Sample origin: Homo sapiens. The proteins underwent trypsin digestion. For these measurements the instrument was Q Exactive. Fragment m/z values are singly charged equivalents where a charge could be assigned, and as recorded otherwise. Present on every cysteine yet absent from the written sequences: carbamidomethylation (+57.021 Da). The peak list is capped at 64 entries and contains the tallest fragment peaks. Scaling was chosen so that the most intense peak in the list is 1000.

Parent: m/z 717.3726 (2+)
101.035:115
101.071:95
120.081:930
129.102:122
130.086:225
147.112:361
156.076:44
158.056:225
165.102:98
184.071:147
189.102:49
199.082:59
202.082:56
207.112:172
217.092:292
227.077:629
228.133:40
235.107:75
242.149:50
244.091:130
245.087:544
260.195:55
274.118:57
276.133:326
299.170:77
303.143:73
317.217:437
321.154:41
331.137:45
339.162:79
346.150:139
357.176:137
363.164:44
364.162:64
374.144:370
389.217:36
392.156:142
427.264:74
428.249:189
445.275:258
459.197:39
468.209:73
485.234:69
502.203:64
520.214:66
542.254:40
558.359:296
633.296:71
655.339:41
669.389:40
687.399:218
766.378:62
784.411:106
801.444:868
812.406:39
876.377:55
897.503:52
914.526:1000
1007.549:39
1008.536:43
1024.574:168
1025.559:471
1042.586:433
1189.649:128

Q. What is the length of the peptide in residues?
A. Number of residues: 13.

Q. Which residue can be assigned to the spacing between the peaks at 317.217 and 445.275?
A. The gap comes to 128.058. The residue that fits is glutamine (Q), residue mass 128.059.

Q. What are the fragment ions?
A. 147.11 [y1] | 260.20 [y2] | 317.22 [y3] | 445.28 [y4] | 558.36 [y5] | 687.40 [y6] | 801.44 [y7] | 914.53 [y8] | 1042.59 [y9] | 1189.65 [y10] | 101.04 [b1] | 158.06 [b2] | 245.09 [b3] | 392.16 [b4] | 520.21 [b5] | 633.30 [b6] | 876.38 [b8] | 129.10 [y1-18] | 130.09 [y1-17] | 427.26 [y4-18] | 428.25 [y4-17] | 669.39 [y6-18] | 784.41 [y7-17] | 897.50 [y8-17] | 1024.57 [y9-18] | 1025.56 [y9-17] | 227.08 [b3-18] | 374.14 [b4-18] | 502.20 [b5-18] | 217.09 [a3] | 364.16 [a4] | 207.11 [SF-28 internal] | 228.13 [LN internal] | 235.11 [SF internal] | 242.15 [QL internal] | 244.09 [NE internal] | 276.13 [FQ internal] | 299.17 [LQG internal] | 357.18 [LNE internal] | 363.16 [SFQ internal] | 389.22 [FQL internal] | 485.23 [QLNE internal] | 101.07 [immonium Q] | 120.08 [immonium F]

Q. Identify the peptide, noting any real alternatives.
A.
1. (carb)-GGSFQLNELQGLK 90%

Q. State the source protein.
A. Lactotransferrin (LTF, P02788), residues 120 to 132.

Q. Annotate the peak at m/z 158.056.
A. The signal at m/z 158.056 is annotated b2: the first 2 residues (GG), charge 1+.

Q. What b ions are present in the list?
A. b1, b2, b3, b4, b5, b6 and b8.